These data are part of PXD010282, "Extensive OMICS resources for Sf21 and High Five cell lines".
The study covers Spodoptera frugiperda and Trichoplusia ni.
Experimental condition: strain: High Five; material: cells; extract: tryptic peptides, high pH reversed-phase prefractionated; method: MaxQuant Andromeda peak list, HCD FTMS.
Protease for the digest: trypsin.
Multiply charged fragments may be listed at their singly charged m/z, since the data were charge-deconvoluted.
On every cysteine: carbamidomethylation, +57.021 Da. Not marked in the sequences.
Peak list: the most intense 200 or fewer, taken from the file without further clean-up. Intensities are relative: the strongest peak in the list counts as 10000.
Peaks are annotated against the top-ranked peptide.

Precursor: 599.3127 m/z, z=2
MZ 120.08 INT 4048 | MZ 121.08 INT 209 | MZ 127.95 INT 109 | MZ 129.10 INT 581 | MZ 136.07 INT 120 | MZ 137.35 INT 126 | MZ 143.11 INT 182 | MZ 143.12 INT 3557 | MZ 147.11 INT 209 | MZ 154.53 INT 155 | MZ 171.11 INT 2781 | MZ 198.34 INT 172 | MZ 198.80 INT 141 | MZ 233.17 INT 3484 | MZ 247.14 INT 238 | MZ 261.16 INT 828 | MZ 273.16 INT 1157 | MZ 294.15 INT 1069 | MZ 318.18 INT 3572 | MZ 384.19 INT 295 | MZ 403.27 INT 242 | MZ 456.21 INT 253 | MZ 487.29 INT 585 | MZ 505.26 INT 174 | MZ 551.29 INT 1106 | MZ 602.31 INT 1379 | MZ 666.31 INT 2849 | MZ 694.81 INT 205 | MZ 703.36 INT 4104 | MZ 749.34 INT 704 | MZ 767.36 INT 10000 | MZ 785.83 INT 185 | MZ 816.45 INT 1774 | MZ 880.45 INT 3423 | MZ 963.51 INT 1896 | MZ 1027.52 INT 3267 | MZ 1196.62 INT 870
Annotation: 147.11 (y1+) | 294.15 (y2+) | 551.29 (y5+) | 666.31 (y6+) | 767.36 (y7+) | 384.19 (y7++) | 880.45 (y8+) | 1027.52 (y9+) | 171.11 (b2+) | 318.18 (b3+) | 129.10 (y1-H2O+) | 487.29 (y5-CH4SO+) | 602.31 (y6-CH4SO+) | 703.36 (y7-CH4SO+) | 816.45 (y8-CH4SO+) | 963.51 (y9-CH4SO+) | 143.12 (a2+) | 233.17 (internal FI-CO) | 247.14 (internal VF) | 261.16 (internal FI) | 120.08 (F immonium) | 121.08 (F immonium M+1)
Peptide: AVFITN(+0.98)GSIM(+15.99)K
Confidence: firm, 99%
Formula: C53H88N12O17S
Calculated mass: 1196.6111 Da
Error: -0.2 ppm
Bond coverage: 7 of 10
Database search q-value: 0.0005